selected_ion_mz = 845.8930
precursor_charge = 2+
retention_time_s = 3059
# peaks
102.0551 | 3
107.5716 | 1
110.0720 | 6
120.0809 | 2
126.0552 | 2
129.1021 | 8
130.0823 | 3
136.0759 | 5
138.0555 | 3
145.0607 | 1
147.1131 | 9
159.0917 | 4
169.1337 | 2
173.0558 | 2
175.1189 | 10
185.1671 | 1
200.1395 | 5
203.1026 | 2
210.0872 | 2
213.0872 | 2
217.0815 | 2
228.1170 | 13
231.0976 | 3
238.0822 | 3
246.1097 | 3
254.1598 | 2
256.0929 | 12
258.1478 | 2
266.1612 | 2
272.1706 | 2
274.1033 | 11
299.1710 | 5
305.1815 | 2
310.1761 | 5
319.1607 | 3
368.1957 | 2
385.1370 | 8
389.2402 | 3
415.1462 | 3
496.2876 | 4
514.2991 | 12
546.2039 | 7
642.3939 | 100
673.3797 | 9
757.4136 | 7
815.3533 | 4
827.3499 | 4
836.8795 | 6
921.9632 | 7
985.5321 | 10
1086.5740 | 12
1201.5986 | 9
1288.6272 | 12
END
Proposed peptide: DGTESDTLDDPRLEK (0.99)
Modifications: none | Theoretical neutral mass: 1689.7693 Da | Error: +1.2 ppm | Intensity explained: 65% | Bonds covered: 10 of 14 | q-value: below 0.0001 | Observed mass: 1689.771 Da | Order taken from the database: D1-G2, L8-D9, P11-R12, L13-E14
Peak annotations:
immonium E 102.0551
y_1-H2O+ 129.1021
a_2+ 145.0607
y_1+ 147.1131
b_2+ 173.0558
internal TE-CO 203.1026
internal DP 213.0872
internal ES 217.0815
internal TE 231.0976
a_3+ 246.1097
internal PR 254.1598
b_3-H2O+ 256.0929
y_2-H2O+ 258.1478
b_3+ 274.1033
b_4-H2O+ 385.1370
y_3+ 389.2402
internal PRLE 496.2876
y_5+ 642.3939
y_6+ 757.4136
p-H2O++ 836.8795
y_8+ 985.5321
y_9+ 1086.5740
y_10+ 1201.5986
y_11+ 1288.6272

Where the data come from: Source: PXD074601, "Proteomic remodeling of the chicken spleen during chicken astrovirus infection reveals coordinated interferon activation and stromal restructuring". The sample was prepared from Gallus gallus. Conditions of this sample: strain: specific-pathogen-free White Leghorn; material: spleen; time: 4 days post-infection. Protein digestion was performed with trypsin. The mass spectrometer used for acquisition was Q Exactive.